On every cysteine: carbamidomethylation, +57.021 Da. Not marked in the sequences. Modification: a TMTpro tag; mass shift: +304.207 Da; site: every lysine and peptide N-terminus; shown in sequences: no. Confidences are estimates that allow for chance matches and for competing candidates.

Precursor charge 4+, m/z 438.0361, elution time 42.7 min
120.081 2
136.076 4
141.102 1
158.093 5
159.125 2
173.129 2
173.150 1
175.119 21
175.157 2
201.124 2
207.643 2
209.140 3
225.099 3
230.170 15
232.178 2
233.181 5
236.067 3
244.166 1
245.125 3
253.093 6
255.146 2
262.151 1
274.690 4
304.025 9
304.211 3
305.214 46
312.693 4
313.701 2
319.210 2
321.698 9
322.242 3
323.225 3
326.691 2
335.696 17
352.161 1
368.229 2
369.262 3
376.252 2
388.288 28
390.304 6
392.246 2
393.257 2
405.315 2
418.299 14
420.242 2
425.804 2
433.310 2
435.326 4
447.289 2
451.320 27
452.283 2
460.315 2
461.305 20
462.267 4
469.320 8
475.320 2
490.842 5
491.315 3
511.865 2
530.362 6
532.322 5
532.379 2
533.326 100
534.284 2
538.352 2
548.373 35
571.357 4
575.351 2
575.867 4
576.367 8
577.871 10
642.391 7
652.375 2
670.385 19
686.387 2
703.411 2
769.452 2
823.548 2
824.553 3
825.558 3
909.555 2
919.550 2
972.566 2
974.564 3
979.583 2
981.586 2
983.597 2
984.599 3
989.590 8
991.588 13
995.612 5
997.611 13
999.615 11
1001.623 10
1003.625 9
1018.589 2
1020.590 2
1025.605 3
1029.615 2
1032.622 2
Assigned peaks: [(274.690, "y2^2+"), (305.214, "cleaved tag"), (326.691, "b3-18^2+"), (335.696, "b3^2+"), (352.161, "internal DHV"), (390.304, "a1"), (418.299, "b1"), (433.310, "y1-18"), (451.320, "y1"), (490.842, "y3^2+"), (530.362, "y2-18"), (533.326, "b2"), (548.373, "y2"), (642.391, "a3"), (652.375, "b3-18"), (670.385, "b3"), (769.452, "b4")]
Candidate peptides:
1) IDHVKPK (prob. 0.99)
Modifications: only the fixed ones
Theoretical neutral mass: 1748.1130 Da
Precursor mass error: +1.3 ppm
Backbone bonds with an ion: 6 of 6
From protein: Acyl-CoA synthetase short-chain family member 3, mitochondrial (Acss3, A0A0G2K047)
Protein positions: 207-213
Taxon: Rattus norvegicus
Observed mass: 1748.115 Da
Residues the ladder does not order: none

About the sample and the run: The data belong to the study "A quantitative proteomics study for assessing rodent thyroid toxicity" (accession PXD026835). The sample derives from Rattus norvegicus. Sample details: strain: Wistar (RjHan:WI), male; material: liver; fraction: 1. The protease here was trypsin. The instrument in this experiment was Q Exactive HF; ions were fragmented by HCD.